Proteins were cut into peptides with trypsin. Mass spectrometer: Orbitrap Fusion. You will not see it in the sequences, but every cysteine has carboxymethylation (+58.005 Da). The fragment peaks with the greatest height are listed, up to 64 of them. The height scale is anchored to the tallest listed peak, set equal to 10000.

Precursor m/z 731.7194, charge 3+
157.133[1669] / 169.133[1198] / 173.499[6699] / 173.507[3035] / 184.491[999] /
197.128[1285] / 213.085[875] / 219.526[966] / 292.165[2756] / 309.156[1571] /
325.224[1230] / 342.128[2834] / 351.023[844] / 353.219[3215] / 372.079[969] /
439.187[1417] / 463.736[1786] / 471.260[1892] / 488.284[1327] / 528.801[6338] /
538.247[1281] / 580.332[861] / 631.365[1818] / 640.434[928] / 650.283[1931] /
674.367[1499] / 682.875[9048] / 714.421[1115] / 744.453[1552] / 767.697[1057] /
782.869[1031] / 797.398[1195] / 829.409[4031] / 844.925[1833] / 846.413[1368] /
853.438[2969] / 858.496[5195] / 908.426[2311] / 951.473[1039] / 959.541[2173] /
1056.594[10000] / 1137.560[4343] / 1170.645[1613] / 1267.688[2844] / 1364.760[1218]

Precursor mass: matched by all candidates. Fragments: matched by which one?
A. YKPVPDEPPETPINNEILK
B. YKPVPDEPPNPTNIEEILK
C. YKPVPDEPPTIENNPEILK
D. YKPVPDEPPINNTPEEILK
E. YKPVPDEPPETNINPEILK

(B)
How many b and y ions does each candidate match? 10 for A, 16 for B, 10 for C, 11 for D and 10 for E.

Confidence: 99%
Assignments:
  631.37 y5
  744.45 y6
  858.50 y7
  959.54 y8
  1056.59 y9
  528.80 y9 2+
  1170.65 y10
  1267.69 y11
  682.88 y12 2+
  853.44 y15 2+
  292.17 b2
  488.28 b4
  829.41 b7
  463.74 b8 2+
  1137.56 b10
  846.41 b15 2+
  674.37 y12-NH3 2+
  844.93 y15-NH3 2+
  471.26 b4-NH3
  169.13 int PV-CO
  197.13 int PV
  213.09 int PD
  309.16 int PPN
  325.22 int KPV
  342.13 int PDE
  538.25 int PVPDE
  650.28 int PDEPPN